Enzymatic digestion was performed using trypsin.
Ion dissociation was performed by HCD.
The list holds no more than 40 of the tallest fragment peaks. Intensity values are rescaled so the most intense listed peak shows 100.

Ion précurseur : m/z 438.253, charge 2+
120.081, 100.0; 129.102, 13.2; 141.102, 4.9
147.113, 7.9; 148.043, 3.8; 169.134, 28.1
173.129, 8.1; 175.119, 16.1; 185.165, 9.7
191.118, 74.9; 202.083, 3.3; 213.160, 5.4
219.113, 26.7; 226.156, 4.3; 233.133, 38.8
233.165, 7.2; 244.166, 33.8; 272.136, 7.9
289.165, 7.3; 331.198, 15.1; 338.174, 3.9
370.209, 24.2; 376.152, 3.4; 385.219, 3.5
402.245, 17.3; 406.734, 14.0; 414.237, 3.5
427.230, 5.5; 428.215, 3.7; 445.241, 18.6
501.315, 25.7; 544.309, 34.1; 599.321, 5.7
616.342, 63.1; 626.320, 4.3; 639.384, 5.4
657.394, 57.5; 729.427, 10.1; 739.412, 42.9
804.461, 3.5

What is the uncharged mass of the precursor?
Take the m/z, subtract 1.00728, multiply what remains by 2, and you get 874.491 Da.

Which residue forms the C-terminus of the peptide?
The residue is lysine (K).

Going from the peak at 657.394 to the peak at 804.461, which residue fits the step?
The spacing of 147.067 matches phenylalanine (F), whose residue mass is 147.068.

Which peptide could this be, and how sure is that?
AFLVNSPK - high, 99%

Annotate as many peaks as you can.
120.081 imm(F)
129.102 y1-18
147.113 y1
185.165 int(LV-28)
191.118 a2
202.083 int(NS)
213.160 int(LV)
219.113 b2
226.156 y2-18
244.166 y2
331.198 y3
414.237 int(LVNS)
427.230 y4-18
428.215 y4-17
445.241 y4
544.309 y5
639.384 y6-18
657.394 y6
804.461 y7

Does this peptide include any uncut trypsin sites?
There are none.

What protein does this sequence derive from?
50S ribosomal protein L19, chloroplastic (rpl19, A0A6B7IL15, Scytosiphon promiscuus), residues 86 to 93.